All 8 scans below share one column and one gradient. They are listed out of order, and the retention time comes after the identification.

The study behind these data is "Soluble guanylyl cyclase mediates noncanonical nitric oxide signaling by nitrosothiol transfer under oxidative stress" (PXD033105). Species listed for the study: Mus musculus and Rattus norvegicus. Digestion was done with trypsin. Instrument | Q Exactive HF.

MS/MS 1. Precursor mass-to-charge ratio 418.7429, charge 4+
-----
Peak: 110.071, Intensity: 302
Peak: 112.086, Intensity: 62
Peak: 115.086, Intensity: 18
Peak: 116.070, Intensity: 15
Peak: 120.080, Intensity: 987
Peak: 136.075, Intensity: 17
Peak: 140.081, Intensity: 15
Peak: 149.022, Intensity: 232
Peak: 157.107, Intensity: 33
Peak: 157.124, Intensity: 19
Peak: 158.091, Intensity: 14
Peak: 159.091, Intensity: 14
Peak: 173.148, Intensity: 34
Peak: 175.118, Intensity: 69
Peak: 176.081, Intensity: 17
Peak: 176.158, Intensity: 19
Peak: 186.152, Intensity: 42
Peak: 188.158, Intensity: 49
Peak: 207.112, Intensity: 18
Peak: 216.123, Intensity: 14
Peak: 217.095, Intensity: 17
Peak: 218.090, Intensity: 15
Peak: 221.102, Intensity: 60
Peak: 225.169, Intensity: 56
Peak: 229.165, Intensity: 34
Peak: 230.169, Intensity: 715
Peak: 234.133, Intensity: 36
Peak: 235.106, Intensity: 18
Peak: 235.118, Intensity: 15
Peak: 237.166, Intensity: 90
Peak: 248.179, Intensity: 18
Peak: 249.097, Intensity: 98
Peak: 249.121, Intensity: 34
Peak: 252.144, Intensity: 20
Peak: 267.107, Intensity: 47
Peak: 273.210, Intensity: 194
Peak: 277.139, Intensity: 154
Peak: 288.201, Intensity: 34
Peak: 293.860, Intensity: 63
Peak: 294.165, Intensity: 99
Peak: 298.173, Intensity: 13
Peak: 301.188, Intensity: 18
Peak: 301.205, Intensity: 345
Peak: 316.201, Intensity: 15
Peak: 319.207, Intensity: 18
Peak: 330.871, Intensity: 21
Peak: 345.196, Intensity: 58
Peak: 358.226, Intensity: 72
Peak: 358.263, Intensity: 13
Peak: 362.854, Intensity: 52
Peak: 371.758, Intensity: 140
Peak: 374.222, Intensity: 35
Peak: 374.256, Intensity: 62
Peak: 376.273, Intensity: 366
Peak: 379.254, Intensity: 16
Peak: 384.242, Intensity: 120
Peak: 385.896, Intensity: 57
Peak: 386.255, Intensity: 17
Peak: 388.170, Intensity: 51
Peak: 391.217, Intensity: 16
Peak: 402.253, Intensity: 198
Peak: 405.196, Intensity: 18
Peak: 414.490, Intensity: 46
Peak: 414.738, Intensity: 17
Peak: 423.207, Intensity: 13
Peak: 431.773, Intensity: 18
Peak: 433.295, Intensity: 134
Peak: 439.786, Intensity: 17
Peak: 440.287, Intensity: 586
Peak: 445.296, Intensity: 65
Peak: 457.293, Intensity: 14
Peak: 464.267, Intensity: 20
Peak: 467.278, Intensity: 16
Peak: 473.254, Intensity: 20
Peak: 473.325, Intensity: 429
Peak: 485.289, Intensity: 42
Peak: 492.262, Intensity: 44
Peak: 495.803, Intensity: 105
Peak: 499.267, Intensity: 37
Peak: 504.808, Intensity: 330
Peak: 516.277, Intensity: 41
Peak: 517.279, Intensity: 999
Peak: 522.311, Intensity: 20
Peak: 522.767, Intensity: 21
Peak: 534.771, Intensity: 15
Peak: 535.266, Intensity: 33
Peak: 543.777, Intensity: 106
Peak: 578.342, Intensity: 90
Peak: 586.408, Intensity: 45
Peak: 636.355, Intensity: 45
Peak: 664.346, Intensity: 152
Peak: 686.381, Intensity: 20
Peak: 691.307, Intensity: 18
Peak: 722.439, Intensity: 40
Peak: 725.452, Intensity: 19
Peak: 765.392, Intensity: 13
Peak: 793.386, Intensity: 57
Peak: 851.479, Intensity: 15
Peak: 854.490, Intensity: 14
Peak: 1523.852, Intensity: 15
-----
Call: (tmt)-ATDFEHRIPK(tmt) (secure, 99%)
Fragment annotation:
110.071 immonium H
112.086 immonium R-NH3
120.080 immonium F
230.169 tag ion
237.166 y_2++
249.097 int. EH-H2O
267.107 int. EH
273.210 a_1
293.860 y_5+++
294.165 int. HR
301.205 b_1
358.263 y_1-H2O
362.854 b_7+++
371.758 y_4++
374.256 a_2
376.273 y_1
384.242 b_2-H2O
385.896 y_7+++
402.253 b_2
405.196 int. EHR-H2O
414.490 prec-NH3++++
414.738 prec-NH3++++ M+1
423.207 int. EHR
431.773 y_5-NH3++
440.287 y_5++
473.325 y_2
495.803 y_6-H2O++
499.267 b_3-H2O
504.808 y_6++
517.279 b_3
534.771 b_7-H2O++
535.266 b_7-NH3++
543.777 b_7++
578.342 y_7++
586.408 y_3
636.355 a_4
664.346 b_4
686.381 y_9++
765.392 a_5
793.386 b_5
Recorded at 91.1 min

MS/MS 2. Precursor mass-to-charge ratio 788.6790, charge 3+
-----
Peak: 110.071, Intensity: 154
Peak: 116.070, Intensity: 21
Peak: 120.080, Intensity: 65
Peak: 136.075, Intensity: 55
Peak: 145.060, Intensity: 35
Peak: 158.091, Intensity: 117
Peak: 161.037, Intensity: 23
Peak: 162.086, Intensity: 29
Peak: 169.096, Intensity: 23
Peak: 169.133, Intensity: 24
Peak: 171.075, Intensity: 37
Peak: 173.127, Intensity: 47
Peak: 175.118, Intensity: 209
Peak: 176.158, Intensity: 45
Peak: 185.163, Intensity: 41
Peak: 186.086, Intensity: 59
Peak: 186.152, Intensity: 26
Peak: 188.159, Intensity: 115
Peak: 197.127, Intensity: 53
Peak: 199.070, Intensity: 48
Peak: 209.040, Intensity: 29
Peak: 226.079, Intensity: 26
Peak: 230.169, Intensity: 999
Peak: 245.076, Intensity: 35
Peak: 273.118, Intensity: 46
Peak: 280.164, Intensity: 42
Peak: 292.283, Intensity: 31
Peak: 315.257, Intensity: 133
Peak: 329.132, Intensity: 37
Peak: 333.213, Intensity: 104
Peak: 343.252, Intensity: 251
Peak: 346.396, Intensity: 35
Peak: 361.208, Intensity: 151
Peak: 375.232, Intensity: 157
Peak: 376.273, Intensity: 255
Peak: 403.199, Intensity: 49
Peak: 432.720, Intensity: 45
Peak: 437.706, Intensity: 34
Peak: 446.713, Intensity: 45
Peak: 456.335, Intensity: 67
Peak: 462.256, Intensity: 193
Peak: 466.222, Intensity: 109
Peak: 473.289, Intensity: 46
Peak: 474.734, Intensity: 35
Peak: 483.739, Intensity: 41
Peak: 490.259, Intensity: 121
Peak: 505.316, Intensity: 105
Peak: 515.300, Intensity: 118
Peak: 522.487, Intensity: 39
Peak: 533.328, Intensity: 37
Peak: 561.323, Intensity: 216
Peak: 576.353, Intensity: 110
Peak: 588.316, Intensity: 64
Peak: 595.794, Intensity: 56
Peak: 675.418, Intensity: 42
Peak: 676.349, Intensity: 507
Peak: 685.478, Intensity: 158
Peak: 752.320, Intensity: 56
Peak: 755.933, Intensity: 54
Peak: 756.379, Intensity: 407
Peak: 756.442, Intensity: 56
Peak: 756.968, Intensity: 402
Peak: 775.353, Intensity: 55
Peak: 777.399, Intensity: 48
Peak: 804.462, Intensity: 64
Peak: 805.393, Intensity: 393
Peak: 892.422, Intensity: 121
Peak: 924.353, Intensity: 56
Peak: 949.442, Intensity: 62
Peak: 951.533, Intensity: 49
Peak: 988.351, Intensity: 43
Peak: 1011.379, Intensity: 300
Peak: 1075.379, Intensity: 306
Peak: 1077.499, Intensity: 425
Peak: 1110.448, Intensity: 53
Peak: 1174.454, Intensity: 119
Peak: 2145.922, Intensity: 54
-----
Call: (tmt)-MTVDESGQLVSC(mmts)SM(ox)DDTVR (secure, 99%)
Fragment annotation:
158.091 y_1-NH3
175.118 y_1
230.169 tag ion
273.118 int. SGQ
333.213 a_1
361.208 b_1
375.232 y_3
462.256 b_2
490.259 y_4
533.328 a_3
561.323 b_3
676.349 b_4
752.320 y_6
775.353 y_7-CH4SO
777.399 a_5
805.393 b_5
892.422 b_6
924.353 y_8-CH4SO
949.442 b_7
988.351 y_8
1011.379 y_9-CH4SO
1075.379 y_9
1077.499 b_8
1110.448 y_10-CH4SO
1174.454 y_10
Recorded at 160.2 min

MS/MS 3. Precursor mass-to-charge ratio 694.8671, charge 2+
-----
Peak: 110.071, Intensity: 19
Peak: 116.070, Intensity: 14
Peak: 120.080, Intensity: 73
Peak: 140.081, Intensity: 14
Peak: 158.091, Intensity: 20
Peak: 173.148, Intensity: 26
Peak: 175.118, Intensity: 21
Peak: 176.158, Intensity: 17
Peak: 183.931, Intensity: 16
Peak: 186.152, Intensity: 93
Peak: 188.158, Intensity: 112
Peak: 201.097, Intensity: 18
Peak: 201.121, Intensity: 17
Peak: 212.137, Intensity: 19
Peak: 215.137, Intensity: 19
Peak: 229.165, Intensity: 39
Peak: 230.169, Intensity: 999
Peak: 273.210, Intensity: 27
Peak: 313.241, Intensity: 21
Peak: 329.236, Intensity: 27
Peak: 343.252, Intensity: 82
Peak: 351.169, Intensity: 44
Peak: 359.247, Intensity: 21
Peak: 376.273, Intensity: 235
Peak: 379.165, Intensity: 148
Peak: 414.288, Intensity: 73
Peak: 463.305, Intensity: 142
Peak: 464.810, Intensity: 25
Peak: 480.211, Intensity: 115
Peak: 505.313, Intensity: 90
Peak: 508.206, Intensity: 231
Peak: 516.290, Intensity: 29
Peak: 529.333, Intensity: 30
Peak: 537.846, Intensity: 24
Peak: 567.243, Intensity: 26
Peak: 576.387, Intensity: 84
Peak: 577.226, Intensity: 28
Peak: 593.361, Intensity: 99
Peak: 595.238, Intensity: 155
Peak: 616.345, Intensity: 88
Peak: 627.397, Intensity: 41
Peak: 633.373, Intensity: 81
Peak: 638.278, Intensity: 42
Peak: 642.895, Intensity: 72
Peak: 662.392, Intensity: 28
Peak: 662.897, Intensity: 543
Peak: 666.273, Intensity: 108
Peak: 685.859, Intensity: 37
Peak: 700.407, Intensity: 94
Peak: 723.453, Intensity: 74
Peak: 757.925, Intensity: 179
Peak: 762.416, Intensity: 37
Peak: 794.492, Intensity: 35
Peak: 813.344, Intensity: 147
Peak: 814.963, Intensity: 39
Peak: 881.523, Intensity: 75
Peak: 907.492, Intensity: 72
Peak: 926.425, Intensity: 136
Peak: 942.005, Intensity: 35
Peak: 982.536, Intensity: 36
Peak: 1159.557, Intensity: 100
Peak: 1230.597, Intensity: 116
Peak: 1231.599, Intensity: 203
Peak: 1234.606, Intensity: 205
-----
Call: (tmt)-C(mmts)ESAFLSK(tmt) (secure, 99%)
Fragment annotation:
120.080 immonium F
230.169 tag ion
351.169 a_1
359.247 y_1-NH3
376.273 y_1
379.165 b_1
463.305 y_2
480.211 a_2
508.206 b_2
567.243 a_3
576.387 y_3
577.226 b_3-H2O
595.238 b_3
638.278 a_4
666.273 b_4
685.859 prec-H2O++
723.453 y_4
794.492 y_5
813.344 b_5
881.523 y_6
926.425 b_6
Recorded at 153.3 min

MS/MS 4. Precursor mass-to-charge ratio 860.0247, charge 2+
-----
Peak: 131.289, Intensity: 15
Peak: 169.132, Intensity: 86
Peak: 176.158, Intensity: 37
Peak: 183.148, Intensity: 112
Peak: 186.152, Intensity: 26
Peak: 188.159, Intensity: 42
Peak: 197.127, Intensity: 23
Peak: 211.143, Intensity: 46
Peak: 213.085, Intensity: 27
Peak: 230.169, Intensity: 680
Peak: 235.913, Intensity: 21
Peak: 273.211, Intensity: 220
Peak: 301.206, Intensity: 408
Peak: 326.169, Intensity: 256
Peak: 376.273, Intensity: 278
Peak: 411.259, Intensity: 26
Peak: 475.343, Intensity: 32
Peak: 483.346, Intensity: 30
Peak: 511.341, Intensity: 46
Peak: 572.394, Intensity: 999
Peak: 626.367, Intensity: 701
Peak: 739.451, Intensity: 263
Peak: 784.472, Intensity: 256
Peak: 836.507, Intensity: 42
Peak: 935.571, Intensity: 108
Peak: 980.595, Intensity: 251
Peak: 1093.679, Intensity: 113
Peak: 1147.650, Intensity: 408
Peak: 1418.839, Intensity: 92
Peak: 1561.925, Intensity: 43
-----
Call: (tmt)-APLDIPVPDPVK(tmt) (secure, 99%)
Fragment annotation:
169.132 int. PV-CO
183.148 int. PL-CO
197.127 int. PV
211.143 int. PL
213.085 int. PD
230.169 tag ion
273.211 a_1
301.206 b_1
326.169 int. PLD
376.273 y_1
475.343 y_2
483.346 a_3
511.341 b_3
572.394 y_3
626.367 b_4
739.451 b_5
784.472 y_5
836.507 b_6
935.571 b_7
980.595 y_7
1093.679 y_8
1147.650 b_9
1418.839 y_11
Recorded at 166.9 min

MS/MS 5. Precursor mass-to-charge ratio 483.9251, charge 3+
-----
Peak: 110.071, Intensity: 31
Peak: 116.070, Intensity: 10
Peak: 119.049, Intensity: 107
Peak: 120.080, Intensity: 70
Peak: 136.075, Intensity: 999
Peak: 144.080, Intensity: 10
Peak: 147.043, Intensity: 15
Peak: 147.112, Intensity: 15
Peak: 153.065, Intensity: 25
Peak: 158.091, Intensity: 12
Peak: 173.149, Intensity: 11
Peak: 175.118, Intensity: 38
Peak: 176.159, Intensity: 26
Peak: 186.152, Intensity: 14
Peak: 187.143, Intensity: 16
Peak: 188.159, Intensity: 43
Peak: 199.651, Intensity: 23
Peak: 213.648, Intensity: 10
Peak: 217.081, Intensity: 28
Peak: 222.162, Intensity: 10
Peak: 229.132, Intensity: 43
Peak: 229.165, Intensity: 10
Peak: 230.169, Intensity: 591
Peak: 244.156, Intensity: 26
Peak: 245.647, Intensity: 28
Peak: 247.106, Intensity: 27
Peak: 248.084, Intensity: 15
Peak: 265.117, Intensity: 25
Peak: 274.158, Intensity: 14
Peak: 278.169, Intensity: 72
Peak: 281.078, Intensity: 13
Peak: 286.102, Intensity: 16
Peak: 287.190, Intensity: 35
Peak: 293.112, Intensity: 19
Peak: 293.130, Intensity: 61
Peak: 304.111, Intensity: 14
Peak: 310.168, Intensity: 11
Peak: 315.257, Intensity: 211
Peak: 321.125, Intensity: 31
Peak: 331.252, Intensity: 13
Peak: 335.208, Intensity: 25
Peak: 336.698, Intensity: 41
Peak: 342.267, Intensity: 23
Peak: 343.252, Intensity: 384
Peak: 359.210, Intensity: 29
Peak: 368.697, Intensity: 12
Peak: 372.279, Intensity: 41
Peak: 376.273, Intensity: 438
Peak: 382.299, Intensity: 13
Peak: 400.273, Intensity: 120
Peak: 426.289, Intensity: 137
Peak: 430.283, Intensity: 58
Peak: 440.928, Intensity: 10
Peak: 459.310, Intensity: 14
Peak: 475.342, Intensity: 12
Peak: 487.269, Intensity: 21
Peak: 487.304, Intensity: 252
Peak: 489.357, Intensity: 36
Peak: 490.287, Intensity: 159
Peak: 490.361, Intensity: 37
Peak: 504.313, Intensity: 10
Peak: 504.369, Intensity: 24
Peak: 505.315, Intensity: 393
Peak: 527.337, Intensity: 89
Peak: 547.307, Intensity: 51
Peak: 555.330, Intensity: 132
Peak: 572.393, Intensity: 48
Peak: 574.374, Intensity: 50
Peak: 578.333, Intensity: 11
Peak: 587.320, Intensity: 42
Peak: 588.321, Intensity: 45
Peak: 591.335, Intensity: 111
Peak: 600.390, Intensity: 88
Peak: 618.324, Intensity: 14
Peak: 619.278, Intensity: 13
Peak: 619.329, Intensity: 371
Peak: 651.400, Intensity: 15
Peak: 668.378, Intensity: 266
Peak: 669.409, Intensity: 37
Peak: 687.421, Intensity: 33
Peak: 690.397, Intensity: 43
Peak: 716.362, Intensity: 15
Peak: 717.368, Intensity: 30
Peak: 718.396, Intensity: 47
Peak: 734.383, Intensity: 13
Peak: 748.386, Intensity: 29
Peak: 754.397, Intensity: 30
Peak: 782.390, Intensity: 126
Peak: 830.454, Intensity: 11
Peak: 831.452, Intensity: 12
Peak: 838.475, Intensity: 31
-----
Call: (tmt)-IM(ox)EYYEK(tmt) (secure, 99%)
Fragment annotation:
136.075 immonium Y
230.169 tag ion
244.156 y_2-H2O++
265.117 int. EY-CO
293.112 int. EY
315.257 a_1
343.252 b_1
376.273 y_1
426.289 b_2-CH4SO
487.304 y_2-H2O
490.287 b_2
505.315 y_2
555.330 b_3-CH4SO
591.335 a_3
619.329 b_3
668.378 y_3
718.396 b_4-CH4SO
754.397 a_4
782.390 b_4
Recorded at 119.3 min

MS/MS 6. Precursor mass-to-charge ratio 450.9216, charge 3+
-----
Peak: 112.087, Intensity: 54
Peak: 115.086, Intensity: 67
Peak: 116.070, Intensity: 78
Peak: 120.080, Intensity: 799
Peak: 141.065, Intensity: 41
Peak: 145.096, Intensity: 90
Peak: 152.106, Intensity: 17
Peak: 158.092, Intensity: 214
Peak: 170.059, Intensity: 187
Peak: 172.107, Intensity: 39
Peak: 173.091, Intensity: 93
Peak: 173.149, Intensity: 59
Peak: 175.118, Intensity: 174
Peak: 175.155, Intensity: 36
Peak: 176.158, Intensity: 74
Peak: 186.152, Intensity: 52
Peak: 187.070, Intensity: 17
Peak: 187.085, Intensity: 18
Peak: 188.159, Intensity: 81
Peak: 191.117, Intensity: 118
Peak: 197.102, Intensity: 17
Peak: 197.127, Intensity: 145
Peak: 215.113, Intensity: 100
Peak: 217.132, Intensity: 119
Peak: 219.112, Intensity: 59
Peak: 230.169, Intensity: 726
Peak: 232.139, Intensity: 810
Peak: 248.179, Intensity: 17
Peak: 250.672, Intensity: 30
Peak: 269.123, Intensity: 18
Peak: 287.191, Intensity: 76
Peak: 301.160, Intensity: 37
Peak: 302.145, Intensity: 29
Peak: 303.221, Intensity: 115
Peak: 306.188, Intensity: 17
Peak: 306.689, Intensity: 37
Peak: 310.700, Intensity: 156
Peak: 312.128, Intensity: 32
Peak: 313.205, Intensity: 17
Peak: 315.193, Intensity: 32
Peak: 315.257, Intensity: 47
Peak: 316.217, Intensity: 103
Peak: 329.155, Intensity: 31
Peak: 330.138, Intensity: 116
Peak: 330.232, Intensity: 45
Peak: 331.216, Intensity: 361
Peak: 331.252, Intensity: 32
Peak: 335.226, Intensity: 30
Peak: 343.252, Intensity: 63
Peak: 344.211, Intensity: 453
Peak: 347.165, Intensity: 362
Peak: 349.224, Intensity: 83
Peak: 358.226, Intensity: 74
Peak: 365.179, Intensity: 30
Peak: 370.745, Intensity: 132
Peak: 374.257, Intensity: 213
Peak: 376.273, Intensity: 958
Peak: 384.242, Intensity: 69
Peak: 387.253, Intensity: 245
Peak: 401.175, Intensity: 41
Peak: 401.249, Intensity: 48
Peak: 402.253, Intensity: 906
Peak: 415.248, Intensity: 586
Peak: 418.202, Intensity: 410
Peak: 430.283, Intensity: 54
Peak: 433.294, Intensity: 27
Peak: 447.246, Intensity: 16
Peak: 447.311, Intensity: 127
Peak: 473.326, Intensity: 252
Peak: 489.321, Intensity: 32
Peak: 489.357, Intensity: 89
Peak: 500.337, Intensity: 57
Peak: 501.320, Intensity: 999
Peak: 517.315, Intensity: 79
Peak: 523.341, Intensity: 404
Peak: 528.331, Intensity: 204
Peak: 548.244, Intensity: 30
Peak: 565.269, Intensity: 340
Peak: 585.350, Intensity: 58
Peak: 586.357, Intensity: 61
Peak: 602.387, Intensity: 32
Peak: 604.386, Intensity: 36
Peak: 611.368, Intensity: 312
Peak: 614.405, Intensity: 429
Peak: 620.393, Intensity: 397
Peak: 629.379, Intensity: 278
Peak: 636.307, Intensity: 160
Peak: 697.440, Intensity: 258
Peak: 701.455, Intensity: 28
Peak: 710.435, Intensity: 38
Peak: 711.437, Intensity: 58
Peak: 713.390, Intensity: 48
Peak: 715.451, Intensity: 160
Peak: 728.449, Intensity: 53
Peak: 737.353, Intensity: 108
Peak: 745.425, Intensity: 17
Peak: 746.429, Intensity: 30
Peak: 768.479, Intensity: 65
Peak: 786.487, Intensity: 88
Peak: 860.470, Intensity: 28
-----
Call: (tmt)-TLGLTVNM(ox)TR (probable, 95%)
Fragment annotation:
112.087 immonium R-NH3
158.092 y_1-NH3
175.118 y_1
230.169 tag ion
269.123 y_4++
303.221 a_1
331.216 b_1
473.326 a_3
501.320 b_3
614.405 b_4
636.307 y_5
697.440 b_5-H2O
715.451 b_5
737.353 y_6
Probable co-eluting peptide: (tmt)-NAITVPFK(tmt) (3+, m/z 449.95): y_1 376.273, b_2 415.248, y_2 523.341, b_3 528.331, y_3 620.393, b_4 629.379, b_5 728.449
Recorded at 146.0 min

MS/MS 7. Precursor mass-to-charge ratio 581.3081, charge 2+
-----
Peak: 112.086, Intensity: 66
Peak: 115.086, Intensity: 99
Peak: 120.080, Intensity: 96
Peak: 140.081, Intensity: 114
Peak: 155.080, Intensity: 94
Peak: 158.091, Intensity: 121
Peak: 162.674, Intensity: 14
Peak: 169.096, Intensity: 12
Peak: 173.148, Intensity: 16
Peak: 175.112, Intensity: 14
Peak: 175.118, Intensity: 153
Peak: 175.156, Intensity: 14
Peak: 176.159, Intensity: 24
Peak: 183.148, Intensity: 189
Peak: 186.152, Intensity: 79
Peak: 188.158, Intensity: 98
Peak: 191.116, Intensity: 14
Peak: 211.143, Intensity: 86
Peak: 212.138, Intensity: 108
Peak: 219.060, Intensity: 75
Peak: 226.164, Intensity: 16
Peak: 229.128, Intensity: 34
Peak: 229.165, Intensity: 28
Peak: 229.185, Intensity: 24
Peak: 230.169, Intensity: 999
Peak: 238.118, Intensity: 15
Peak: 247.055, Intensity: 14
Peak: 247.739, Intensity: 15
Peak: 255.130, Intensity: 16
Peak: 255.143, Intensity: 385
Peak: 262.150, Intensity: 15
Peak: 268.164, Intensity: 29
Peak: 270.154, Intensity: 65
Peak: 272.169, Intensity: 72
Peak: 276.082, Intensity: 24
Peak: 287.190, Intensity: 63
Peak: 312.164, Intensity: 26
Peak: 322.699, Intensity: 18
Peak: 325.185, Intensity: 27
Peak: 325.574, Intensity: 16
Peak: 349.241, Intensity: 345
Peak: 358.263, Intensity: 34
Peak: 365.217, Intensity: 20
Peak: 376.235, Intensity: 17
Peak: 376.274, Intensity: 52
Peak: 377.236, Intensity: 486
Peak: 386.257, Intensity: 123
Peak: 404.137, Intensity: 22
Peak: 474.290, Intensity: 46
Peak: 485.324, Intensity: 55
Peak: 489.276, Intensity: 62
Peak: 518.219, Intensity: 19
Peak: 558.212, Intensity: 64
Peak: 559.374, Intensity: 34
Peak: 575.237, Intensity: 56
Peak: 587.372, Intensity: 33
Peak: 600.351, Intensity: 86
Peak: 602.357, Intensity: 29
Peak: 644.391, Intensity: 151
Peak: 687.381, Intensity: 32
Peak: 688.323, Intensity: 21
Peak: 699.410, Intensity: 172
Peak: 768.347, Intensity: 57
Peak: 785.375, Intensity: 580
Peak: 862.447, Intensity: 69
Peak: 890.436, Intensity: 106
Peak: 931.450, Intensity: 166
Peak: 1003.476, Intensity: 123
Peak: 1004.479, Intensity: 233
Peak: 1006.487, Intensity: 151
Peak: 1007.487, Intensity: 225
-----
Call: (tmt)-FPLGPC(mmts)PR (secure, 99%)
Fragment annotation:
112.086 immonium R-NH3
120.080 immonium F
155.080 int. GP
158.091 y_1-NH3
175.118 y_1
183.148 int. PL-CO
211.143 int. PL
219.060 int. PC(mmts)-CO
230.169 tag ion
247.055 int. PC(mmts)
255.143 y_2-NH3
268.164 int. PLG
272.169 y_2
349.241 a_1
365.217 int. PLGP
377.236 b_1
404.137 y_3-NH3
474.290 b_2
518.219 y_4
558.212 y_5-NH3
559.374 a_3
575.237 y_5
587.372 b_3
644.391 b_4
688.323 y_6
768.347 y_7-NH3
785.375 y_7
862.447 a_6
890.436 b_6
Recorded at 162.1 min

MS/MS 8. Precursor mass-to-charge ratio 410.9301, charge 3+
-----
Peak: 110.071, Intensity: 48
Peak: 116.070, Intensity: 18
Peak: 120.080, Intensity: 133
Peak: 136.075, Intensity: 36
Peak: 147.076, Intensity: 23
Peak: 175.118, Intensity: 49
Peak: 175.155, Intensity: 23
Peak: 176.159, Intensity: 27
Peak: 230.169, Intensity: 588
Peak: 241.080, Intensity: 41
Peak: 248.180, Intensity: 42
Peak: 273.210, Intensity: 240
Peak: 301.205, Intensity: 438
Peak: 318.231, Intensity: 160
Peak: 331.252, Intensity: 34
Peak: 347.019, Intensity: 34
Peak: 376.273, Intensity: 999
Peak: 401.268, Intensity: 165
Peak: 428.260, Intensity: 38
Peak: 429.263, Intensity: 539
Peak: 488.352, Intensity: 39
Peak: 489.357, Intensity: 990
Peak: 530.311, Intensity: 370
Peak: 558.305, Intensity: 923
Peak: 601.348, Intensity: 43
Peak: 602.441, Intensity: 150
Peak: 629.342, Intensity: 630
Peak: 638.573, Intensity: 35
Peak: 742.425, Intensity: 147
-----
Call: (tmt)-AQEAILK(tmt) (secure, 99%)
Fragment annotation:
230.169 tag ion
273.210 a_1
301.205 b_1
376.273 y_1
401.268 a_2
429.263 b_2
489.357 y_2
530.311 a_3
558.305 b_3
601.348 a_4
602.441 y_3
629.342 b_4
742.425 b_5
Recorded at 104.6 min